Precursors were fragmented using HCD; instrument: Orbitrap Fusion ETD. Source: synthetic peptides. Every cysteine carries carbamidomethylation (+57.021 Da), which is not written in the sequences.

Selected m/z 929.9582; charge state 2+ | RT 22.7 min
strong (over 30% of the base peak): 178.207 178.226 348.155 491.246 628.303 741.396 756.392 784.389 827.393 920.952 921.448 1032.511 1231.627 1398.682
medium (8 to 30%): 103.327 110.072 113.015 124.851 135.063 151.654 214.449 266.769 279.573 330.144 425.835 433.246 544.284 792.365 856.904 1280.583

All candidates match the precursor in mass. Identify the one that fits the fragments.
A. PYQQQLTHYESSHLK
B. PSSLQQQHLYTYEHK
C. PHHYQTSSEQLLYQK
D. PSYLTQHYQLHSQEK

Option D: PSYLTQHYQLHSQEK. Count the b and y ions that match: 1 for A, 1 for B, 1 for C and 11 for D.

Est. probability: 99%
Marked peaks:
- 491.25: y4
- 628.30: y5
- 741.40: y6
- 1032.51: y8
- 1398.68: y11
- 756.39: y12^2
- 348.16: b3
- 827.39: b7
- 1231.63: b10
- 792.37: b13^2
- 856.90: b14^2
- 1280.58: y10-17
- 330.14: b3-18
- 544.28: b5-18
- 920.95: precursor-18^2
- 921.45: precursor-17^2
- 110.07: imm(H)